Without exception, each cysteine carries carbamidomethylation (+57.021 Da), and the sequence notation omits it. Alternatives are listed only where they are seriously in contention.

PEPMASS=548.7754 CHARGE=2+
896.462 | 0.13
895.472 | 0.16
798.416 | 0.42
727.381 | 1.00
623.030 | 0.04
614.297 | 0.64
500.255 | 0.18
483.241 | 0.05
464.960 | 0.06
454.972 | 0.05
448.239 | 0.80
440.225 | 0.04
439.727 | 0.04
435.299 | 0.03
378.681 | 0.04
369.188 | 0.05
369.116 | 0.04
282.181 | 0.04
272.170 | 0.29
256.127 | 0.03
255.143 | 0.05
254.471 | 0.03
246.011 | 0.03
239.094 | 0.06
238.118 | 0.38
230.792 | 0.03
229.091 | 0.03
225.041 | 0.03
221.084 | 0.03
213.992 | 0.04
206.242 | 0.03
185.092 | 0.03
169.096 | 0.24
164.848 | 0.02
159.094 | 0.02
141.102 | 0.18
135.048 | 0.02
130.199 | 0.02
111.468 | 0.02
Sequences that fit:
#1 GGSPALNNNPR (99%)
Formula: C44H73N17O16
Precursor mass error: -5.4 ppm
Cleavages seen: 6 of 10
Precursor neutral mass: 1095.536 Da
Residues the ladder does not order: G1-S3, P10-R11
Annotated peaks:
141.102 int PA-CO
169.096 int PA
185.092 int SP
229.091 int NN
238.118 int SPA-H2O
255.143 y2-NH3
256.127 int SPA
272.170 y2
282.181 int PAL
369.188 y3-NH3
439.727 y8-NH3^2
440.225 y8-NH3^2+i
448.239 y8^2
483.241 y9-NH3^2
500.255 y4
614.297 y5
727.381 y6
798.416 y7
895.472 y8

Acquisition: The analysed material came from Homo sapiens. Note that fragmentation was by HCD.